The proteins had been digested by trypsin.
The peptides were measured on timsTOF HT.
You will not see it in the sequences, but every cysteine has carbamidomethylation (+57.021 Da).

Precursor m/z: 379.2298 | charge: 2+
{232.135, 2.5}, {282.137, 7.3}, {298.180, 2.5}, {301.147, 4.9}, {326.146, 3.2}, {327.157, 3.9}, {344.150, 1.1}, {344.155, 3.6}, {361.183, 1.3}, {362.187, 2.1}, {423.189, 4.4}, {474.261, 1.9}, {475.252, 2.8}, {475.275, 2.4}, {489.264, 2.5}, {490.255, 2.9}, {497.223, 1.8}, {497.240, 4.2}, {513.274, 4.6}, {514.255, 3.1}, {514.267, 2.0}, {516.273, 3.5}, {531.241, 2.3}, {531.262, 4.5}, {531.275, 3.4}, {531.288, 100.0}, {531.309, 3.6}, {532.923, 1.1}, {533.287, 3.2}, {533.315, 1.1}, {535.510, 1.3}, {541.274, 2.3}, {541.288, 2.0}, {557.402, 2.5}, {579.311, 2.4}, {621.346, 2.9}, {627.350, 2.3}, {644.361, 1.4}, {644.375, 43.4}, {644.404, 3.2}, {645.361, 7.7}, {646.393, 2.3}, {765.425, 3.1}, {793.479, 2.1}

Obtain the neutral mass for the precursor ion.
756.445 Da; that is (m/z − 1.00728) times 2.

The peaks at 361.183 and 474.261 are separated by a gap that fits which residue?
Difference 113.078, in line with leucine or isoleucine (L/I) (residue mass 113.084).

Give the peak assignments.
y5 (531.288), y6 (644.375), y5-H2O (513.274), y3-NH3 (344.155), y6-NH3 (627.350), y5-NH3 (514.267), y4 (474.261), y3 (361.183)

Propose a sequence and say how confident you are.
1. ILGLEGR: 0.95

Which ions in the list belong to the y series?
y3, y4, y5 and y6.

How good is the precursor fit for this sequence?
Taking 379.2320 as the calculated m/z, the error equals -5.7 ppm.

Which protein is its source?
Aspartate carbamoyltransferase regulatory chain (pyrI, A0ABY6HV22), residues 38 to 44.

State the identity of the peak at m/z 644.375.
m/z 644.375: y6, the last 6 residues (LGLEGR), charge 1+.